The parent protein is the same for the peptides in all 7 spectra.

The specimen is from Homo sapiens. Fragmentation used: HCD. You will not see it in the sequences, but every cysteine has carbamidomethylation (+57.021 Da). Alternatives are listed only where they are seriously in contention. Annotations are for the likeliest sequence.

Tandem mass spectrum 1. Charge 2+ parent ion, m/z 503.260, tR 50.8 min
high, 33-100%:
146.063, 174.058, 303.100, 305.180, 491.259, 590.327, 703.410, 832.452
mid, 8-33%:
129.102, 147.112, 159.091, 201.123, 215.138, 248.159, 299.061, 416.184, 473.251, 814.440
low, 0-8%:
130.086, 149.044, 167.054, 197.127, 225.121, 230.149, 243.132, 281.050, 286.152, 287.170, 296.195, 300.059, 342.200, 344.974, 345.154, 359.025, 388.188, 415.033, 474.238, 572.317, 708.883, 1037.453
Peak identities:
y1+: 147.112
y2+: 248.159
y3+: 305.180
y4+: 491.259
y5+: 590.327
y6+: 703.410
y7+: 832.452
b1+: 174.058
b2+: 303.100
b3+: 416.184
y1-H2O+: 129.102
y1-NH3+: 130.086
y2-H2O+: 230.149
y3-H2O+: 287.170
y4-H2O+: 473.251
y5-H2O+: 572.317
y7-H2O+: 814.440
a1+: 146.063
a3+: 388.188
int(EL-CO): 215.138
int(EL-H2O): 225.121
int(EL): 243.132
int(VW): 286.152
int(ELV): 342.200
int(WGT): 345.154
Imm-W: 159.091
Peptide call: [Acetyl]-MELVWGTK
Certainty: probable, 90%

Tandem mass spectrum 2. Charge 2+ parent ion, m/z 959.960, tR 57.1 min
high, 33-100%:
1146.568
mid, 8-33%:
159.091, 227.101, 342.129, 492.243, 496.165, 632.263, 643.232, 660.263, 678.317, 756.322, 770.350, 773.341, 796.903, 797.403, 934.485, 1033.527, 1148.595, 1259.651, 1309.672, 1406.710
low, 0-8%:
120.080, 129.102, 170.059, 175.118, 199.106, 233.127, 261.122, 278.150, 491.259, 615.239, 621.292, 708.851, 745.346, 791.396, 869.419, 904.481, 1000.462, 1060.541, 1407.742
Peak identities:
y2+: 278.150
y4+: 492.243
y5+: 621.292
y8+: 934.485
y10+: 1146.568
y11+: 1259.651
y12+: 1406.710
b2+: 227.101
b3+: 342.129
b6+: 660.263
b7+: 773.341
y1-H2O+: 129.102
y2-NH3+: 261.122
b5-NH3+: 496.165
b6-NH3+: 643.232
b7-NH3+: 756.322
a2+: 199.106
a6+: 632.263
a7+: 745.346
Imm-F: 120.080
Peptide call: PEDNGFIPDSLLEDVMK
Certainty: secure, 99%

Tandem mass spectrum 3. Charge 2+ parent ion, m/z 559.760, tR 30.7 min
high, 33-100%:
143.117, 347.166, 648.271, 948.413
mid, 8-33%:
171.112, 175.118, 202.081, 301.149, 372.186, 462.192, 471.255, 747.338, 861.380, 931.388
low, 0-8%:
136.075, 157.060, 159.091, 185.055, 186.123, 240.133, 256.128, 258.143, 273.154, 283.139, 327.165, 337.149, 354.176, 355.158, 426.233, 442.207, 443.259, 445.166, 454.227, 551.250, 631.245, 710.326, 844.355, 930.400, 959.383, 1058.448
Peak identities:
y1+: 175.118
y3+: 347.166
y4+: 462.192
y5+: 648.271
y6+: 747.338
y7+: 861.380
y8+: 948.413
b2+: 171.112
b3+: 258.143
b4+: 372.186
b5+: 471.255
y4-NH3+: 445.166
y5-NH3+: 631.245
y7-NH3+: 844.355
y8-H2O+: 930.400
y8-NH3+: 931.388
b3-H2O+: 240.133
b4-H2O+: 354.176
b4-NH3+: 355.158
b5-NH3+: 454.227
a2+: 143.117
a5+: 443.259
precursor-NH3++: 551.250
int(SN): 202.081
int(VSN-H2O): 283.139
int(VSN): 301.149
Imm-W: 159.091
Peptide call: AVSNVWDGDR
Certainty: probable, 90%

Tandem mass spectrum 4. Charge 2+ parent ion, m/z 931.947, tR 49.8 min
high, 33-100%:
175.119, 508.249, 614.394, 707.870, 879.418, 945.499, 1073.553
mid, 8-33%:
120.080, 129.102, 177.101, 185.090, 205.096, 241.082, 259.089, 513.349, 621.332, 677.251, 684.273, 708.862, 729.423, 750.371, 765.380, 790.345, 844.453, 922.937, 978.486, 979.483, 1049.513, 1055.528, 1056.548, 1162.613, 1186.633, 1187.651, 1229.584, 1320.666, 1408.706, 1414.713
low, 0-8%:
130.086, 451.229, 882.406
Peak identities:
y1+: 175.119
y4+: 513.349
y5+: 614.394
y6+: 729.423
y7+: 844.453
y8+: 945.499
y9+: 1073.553
y10+: 1186.633
y12+: 1414.713
y12++: 707.870
y13++: 765.380
b2+: 205.096
b6+: 677.251
b7+: 790.345
y9-H2O+: 1055.528
a2+: 177.101
precursor-H2O++: 922.937
Imm-F: 120.080
Peptide call: GFEDPMLQTDDTPIKR
Certainty: secure, 99%

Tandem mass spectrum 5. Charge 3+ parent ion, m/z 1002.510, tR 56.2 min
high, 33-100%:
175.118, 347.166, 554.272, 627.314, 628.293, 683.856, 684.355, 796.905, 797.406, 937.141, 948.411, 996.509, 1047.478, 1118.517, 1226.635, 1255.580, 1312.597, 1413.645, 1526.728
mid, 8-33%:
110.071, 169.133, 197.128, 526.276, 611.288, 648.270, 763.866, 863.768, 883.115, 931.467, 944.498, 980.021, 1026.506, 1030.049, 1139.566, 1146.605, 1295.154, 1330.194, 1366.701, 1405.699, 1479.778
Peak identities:
y1+: 175.118
y3+: 347.166
y5+: 648.270
y8+: 948.411
y9+: 1047.478
y10+: 1118.517
y11+: 1255.580
y11++: 628.293
y12+: 1312.597
y13+: 1413.645
y14+: 1526.728
y14++: 763.866
y23++: 1226.635
y24++: 1295.154
b2+: 197.128
b5+: 554.272
b6+: 611.288
b10+: 1026.506
b11+: 1139.566
b12++: 627.314
b13+: 1366.701
b13++: 683.856
b14+: 1479.778
b18++: 944.498
b19++: 980.021
b25++: 1330.194
a2+: 169.133
a5+: 526.276
precursor-H2O+++: 996.509
Imm-H: 110.071
b13++ isotope: 684.355
Peptide call: PVYGHGSQSLINLLLTGHAVSNVWDGDR
Certainty: secure, 99%

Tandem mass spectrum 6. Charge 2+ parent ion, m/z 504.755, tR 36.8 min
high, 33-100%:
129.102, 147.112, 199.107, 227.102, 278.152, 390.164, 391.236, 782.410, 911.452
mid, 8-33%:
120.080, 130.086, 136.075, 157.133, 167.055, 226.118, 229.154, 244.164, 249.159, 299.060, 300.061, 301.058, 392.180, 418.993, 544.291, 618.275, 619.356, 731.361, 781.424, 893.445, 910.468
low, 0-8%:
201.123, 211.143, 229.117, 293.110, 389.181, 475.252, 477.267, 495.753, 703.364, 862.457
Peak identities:
y1+: 147.112
y2+: 278.152
y3+: 391.236
y6+: 782.410
y7+: 911.452
b2+: 227.102
b3+: 390.164
b5+: 618.275
b6+: 731.361
y1-H2O+: 129.102
y1-NH3+: 130.086
y7-H2O+: 893.445
a2+: 199.107
a6+: 703.364
precursor-H2O++: 495.753
int(IN[Deamidated]-CO): 201.123
int(IN[Deamidated]): 229.117
int(EY): 293.110
int(YIN[Deamidated]): 392.180
Imm-Y: 136.075
Peptide call: PEYIN[Deamidated]LMK
Certainty: secure, 99%

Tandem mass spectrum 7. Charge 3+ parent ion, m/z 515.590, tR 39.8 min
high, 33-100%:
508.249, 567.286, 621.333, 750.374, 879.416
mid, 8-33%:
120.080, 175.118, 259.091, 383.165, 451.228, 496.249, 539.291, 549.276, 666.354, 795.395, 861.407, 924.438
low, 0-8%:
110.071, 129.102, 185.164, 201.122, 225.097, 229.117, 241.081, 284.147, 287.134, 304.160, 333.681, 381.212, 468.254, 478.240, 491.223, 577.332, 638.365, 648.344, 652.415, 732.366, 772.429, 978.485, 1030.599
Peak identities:
y1+: 175.118
y2+: 304.160
y3+: 451.228
y4+: 508.249
y5+: 621.333
y6+: 750.374
y7+: 879.416
y8+: 978.485
b2+: 225.097
b4+: 383.165
b5+: 496.249
b6+: 567.286
b6++: 284.147
b7+: 666.354
b7++: 333.681
b8+: 795.395
b9+: 924.438
y2-NH3+: 287.134
y4-NH3+: 491.223
y6-H2O+: 732.366
y7-H2O+: 861.407
b5-H2O+: 478.240
b6-H2O+: 549.276
b7-H2O+: 648.344
a5+: 468.254
a6+: 539.291
int(VE-CO): 201.122
int(VE): 229.117
int(EE-H2O): 241.081
int(EE): 259.091
Imm-H: 110.071
Imm-F: 120.080
Peptide call: HSSALAVEELGFER
Certainty: probable, 90%

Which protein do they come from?
Ubiquitin carboxyl-terminal hydrolase MINDY-3 (MINDY3, Q9H8M7).

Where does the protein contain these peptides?
MELVWGTK (9-16), HSSALAVEELGFER (135-148), PVYGHGSQSLINLLLTGHAVSNVWDGDR (211-238), AVSNVWDGDR (229-238), PEDNGFIPDSLLEDVMK (317-333), PEYINLMK (341-348), GFEDPMLQTDDTPIKR (408-423).

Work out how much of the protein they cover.
The peptides include 91 of the 445 residues of the protein (20%).